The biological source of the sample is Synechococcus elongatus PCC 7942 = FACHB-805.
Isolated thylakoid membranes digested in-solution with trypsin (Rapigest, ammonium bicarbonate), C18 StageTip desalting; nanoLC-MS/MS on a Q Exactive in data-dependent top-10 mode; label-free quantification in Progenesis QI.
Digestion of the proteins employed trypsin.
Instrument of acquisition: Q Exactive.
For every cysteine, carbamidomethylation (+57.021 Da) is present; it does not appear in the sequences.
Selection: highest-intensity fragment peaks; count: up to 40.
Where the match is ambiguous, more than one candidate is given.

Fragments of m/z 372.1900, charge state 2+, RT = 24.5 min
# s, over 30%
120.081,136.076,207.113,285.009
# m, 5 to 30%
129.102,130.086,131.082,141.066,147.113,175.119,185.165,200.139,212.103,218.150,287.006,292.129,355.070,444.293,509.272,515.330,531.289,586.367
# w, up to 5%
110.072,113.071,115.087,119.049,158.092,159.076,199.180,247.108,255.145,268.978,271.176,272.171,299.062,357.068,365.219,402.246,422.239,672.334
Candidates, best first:
1. AYSGFAK, probability 99%
Modified residues: none
Bonds covered: 6 of 6
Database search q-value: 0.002
Precursor neutral mass: 742.365 Da
Peptide ends: one end was not made by the enzyme
Peak labels: 147.113 is y1; 218.150 is y2; 365.219 is y3; 422.239 is y4; 509.272 is y5; 672.334 is y6; 129.102 is y1-H2O; 130.086 is y1-NH3; 200.139 is y2-H2O; 207.113 is a2; 292.129 is internal SGF; 120.081 is immonium F; 136.076 is immonium Y